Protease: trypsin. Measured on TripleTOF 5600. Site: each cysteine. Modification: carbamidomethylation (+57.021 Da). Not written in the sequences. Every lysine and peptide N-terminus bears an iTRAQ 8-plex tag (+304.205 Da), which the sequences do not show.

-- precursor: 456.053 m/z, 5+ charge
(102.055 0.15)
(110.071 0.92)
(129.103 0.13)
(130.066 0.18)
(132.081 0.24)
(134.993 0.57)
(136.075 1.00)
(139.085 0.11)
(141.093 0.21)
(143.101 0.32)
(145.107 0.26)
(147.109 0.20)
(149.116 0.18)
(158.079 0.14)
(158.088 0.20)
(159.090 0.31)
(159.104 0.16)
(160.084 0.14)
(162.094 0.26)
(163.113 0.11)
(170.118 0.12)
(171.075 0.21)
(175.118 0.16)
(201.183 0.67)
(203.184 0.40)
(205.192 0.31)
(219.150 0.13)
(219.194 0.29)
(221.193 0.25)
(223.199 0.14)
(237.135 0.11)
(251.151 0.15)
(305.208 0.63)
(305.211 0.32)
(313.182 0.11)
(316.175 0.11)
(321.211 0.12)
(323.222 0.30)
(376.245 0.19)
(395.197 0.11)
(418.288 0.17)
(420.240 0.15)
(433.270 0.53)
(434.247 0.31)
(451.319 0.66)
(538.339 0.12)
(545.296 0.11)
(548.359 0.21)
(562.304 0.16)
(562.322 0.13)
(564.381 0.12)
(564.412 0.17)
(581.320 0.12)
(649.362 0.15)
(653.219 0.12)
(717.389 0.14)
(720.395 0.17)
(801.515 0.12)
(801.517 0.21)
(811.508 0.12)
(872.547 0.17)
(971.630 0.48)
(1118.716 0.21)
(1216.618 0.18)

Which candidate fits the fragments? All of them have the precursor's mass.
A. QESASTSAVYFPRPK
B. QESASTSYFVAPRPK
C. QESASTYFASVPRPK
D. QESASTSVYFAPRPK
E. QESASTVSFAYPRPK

B

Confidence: 99%
Peak identities: 102.06 -> immonium E | 136.08 -> immonium Y | 305.21 -> tag ion | 433.27 -> b1+ | 451.32 -> y1+ | 545.30 -> b2-NH3+ | 562.32 -> b2+ | 720.40 -> b4+ | 801.52 -> y4+ | 872.55 -> y5+ | 971.63 -> y6+ | 1118.72 -> y7+